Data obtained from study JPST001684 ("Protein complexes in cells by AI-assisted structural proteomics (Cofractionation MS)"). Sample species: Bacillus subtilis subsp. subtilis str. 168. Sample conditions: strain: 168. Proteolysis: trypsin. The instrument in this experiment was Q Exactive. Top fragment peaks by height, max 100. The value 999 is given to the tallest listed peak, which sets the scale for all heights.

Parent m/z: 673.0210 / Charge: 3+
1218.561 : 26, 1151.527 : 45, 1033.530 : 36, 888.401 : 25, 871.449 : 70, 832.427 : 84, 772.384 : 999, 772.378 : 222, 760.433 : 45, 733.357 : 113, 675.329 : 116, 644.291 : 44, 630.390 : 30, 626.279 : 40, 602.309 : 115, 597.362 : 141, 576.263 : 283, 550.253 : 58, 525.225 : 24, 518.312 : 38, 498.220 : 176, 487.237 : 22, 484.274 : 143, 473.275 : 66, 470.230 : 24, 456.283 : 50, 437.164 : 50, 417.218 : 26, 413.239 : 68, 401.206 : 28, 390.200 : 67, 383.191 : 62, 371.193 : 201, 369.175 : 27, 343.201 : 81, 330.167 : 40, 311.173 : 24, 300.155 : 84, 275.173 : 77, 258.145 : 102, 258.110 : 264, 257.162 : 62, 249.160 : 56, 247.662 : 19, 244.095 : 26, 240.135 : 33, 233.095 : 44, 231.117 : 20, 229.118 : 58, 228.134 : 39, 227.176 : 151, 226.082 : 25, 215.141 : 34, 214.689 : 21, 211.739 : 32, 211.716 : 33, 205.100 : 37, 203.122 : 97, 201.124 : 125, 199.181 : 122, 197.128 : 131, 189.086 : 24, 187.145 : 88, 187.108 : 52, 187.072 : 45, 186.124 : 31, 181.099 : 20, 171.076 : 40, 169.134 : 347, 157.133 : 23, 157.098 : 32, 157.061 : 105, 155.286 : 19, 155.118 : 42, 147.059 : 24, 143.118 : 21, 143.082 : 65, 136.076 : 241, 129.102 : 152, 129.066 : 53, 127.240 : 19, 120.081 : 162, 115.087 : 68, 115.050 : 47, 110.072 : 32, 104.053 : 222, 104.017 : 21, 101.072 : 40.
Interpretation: AADILLYGTDLVPVGEDQK (99%)
Modifications: none; Theoretical neutral mass: 2016.0415 Da; Error: -0.2 ppm; Intensity explained: 51%; Backbone bonds with an ion: 13 of 18; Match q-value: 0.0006; Organism: Bacillus subtilis
Assigned peaks: 275.173 is y2+ | 390.200 is y3+ | 576.263 is y5+ | 675.329 is y6+ | 772.384 is y7+ | 871.449 is y8+ | 143.082 is b2+ | 258.110 is b3+ | 371.193 is b4+ | 484.274 is b5+ | 597.362 is b6+ | 760.433 is b7+ | 1033.530 is b10+ | 129.102 is y1-H2O+ | 257.162 is y2-H2O+ | 258.145 is y2-NH3+ | 115.087 is a2+ | 343.201 is a4+ | 456.283 is a5+ | 300.155 is internal-ADI | 330.167 is internal-TDL | 383.191 is internal-PVGE | 413.239 is internal-ADIL | 498.220 is internal-PVGED | 626.279 is internal-PVGEDQ | 101.072 is immonium Q | 136.076 is immonium Y